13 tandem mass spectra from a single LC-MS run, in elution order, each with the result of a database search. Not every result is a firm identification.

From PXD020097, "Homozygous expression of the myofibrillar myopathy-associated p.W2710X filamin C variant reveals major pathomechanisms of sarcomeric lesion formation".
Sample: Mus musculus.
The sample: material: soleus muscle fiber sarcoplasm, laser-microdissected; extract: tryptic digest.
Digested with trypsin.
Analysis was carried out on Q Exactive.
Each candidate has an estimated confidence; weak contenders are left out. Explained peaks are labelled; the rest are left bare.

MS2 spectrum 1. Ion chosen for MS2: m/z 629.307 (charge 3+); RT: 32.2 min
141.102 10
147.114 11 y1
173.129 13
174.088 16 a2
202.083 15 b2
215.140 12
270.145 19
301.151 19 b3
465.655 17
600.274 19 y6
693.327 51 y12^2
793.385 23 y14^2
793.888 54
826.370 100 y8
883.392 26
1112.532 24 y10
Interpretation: NSVSLSWTK[+57.0215]PEHDGGSK
Estimated confidence: 30%
Not ruled out: NSVSLSWTKPE[+57.0215]HDGGSK, 5%
Too few site-determining ions to place the modification firmly.

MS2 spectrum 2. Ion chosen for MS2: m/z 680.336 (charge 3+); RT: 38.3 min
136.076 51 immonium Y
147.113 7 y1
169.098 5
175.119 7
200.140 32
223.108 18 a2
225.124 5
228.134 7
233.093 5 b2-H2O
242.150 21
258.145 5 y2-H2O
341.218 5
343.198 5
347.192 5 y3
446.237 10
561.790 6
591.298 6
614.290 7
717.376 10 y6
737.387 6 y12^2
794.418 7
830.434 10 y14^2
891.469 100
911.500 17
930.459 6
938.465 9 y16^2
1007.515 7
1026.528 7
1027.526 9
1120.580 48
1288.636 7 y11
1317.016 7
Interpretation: YSESVK[+57.0215]DAQEKLEQAEK
Estimated confidence: 30%
Not ruled out: none close

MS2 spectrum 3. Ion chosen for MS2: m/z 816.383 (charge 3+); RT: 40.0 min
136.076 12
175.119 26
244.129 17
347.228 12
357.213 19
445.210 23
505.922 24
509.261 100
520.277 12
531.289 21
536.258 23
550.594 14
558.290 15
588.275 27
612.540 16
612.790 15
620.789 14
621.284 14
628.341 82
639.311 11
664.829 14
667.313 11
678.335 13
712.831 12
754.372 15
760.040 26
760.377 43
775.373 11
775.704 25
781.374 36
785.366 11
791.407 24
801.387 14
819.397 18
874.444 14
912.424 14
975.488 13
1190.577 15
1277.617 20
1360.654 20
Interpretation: not identified

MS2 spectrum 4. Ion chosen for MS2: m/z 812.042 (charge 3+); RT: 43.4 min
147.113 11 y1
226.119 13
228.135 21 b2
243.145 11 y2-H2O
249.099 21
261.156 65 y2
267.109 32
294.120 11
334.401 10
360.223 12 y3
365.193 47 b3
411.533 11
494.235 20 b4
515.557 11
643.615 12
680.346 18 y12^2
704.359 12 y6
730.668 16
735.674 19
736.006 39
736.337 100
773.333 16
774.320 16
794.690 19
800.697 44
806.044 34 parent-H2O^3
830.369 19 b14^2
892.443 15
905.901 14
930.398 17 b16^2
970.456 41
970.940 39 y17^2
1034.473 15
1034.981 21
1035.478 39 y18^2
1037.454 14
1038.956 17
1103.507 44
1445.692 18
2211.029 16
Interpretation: VQHELDEAEERADIAESQVNK, carrying an aluminium ion in place of three protons (+23.958 Da) at an undetermined site
Estimated confidence: 90%
Not ruled out: none close

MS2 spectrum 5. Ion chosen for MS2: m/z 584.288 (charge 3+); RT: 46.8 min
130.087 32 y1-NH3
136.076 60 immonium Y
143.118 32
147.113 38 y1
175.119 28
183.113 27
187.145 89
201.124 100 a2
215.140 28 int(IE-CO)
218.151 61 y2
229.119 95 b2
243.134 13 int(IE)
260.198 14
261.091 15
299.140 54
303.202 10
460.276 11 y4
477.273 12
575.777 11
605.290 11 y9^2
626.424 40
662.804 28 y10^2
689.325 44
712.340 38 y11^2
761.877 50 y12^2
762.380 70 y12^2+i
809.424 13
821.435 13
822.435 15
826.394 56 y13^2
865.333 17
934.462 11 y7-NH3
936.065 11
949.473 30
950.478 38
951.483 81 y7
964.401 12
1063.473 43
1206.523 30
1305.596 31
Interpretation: VEVVDEERYD[+57.0215]IEAK
Estimated confidence: 40%
Not ruled out: VEVVDEE[+57.0215]RYDIEAK, 10%; VEVVDE[+57.0215]ERYDIEAK, 10%; VEVVDEERYDIE[+57.0215]AK, 10%
Too few site-determining ions to place the modification firmly.

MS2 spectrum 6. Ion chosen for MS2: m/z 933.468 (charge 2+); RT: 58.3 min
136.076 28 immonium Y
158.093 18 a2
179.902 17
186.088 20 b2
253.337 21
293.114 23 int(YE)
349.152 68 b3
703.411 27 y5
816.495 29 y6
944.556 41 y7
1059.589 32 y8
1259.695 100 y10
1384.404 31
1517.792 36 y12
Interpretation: NAYEESLDQLETLK[+57.0215]R
Estimated confidence: 40%
Not ruled out: NAYEESLDQLE[+57.0215]TLKR, 35%
Too few site-determining ions to place the modification firmly.

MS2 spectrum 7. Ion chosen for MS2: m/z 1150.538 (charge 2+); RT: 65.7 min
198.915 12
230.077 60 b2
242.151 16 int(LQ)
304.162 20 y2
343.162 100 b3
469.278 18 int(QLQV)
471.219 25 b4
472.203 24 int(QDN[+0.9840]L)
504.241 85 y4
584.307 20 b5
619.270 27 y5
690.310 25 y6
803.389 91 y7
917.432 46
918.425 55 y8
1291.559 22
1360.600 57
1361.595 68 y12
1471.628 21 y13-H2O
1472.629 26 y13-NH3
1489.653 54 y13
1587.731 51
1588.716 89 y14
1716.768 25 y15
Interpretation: NDLQLQVQAEQDN[+0.9840]LADAEER
Estimated confidence: 85%
Not ruled out: NDLQLQVQ[+0.9840]AEQDNLADAEER, 5%
Too few site-determining ions to place the modification firmly.
Bonds covered: 13 of 19
Protein match: Myosin-7 (Myh7, Q91Z83)
Protein's organism: Mus musculus

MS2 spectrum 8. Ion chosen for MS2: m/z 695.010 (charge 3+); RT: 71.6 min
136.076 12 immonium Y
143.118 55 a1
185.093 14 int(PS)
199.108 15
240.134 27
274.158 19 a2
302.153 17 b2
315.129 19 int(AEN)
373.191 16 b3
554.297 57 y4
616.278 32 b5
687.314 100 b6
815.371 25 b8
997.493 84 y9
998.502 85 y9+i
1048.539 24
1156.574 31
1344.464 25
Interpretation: [+57.0215]-IMAENAAGISAPSATSPFYK
Estimated confidence: 40%
Not ruled out: none close

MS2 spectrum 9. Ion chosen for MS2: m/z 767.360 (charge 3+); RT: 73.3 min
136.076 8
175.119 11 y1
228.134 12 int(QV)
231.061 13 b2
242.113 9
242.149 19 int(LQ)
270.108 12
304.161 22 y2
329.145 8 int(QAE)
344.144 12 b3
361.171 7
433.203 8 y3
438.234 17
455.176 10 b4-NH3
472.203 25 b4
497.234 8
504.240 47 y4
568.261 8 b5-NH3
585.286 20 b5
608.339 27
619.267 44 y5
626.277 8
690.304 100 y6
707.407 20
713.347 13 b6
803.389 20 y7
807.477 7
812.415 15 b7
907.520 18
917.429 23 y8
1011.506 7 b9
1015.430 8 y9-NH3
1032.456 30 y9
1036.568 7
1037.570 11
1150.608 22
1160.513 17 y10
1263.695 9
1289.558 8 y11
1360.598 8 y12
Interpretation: N[+0.9840]DLQLQVQAEQDNLADAEER
Estimated confidence: 95%
Not ruled out: none close
Bonds covered: 18 of 19
Protein match: Myosin-7 (Myh7, Q91Z83)
Protein's organism: Mus musculus

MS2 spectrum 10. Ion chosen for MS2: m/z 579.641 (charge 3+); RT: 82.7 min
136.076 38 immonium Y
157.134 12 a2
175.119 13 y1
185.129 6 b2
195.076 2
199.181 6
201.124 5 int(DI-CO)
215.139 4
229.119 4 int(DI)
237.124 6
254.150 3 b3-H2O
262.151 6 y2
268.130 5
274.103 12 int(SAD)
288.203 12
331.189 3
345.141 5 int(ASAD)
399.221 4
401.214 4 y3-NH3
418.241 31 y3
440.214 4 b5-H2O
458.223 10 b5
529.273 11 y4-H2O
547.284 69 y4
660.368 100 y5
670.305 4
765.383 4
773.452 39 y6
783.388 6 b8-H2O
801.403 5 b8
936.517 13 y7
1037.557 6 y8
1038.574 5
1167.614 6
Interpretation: LASADIETYLLEK[+27.9949]SR
Estimated confidence: 90%
Not ruled out: none close
Bonds covered: 10 of 14

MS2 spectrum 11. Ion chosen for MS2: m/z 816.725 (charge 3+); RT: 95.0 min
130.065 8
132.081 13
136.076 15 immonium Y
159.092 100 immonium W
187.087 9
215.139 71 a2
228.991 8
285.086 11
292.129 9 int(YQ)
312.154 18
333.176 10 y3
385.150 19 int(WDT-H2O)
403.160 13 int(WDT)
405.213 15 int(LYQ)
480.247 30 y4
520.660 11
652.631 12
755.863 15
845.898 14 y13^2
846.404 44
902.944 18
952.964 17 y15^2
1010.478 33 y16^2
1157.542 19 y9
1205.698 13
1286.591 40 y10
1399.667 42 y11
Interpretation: ELWDTLYQLETDKFE[+57.0215]FGEK
Estimated confidence: 15%
Not ruled out: ELWDTLYQLETDK[+57.0215]FEFGEK, 15%; ELWDTLYQLETD[+57.0215]KFEFGEK, 10%
Too few site-determining ions to place the modification firmly.

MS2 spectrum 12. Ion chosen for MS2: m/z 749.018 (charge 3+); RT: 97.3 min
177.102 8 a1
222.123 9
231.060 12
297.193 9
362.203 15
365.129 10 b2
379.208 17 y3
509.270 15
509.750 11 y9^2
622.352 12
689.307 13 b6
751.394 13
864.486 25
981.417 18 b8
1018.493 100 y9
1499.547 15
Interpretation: [+57.0215]-FC[+57.0215]PAGVYEFVPLEQGDGFR
Estimated confidence: 40%
Not ruled out: none close

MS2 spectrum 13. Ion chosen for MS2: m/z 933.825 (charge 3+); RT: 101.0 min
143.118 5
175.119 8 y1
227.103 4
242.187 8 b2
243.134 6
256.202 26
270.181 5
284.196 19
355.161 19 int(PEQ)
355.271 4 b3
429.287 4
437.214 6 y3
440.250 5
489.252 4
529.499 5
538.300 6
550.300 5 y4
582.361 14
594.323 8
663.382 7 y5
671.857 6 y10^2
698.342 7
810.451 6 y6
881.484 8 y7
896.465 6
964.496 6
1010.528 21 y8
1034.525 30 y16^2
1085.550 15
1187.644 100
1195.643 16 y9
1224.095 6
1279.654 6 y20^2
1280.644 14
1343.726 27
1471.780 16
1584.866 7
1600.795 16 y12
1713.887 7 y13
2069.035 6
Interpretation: IKIEFTPEQIEEFK[+57.0215]EAFLLFDR
Estimated confidence: 85%
Not ruled out: none close
Bonds covered: 14 of 21
Protein match: Myosin light chain 3 (Myl3, P09542)
Protein's organism: Mus musculus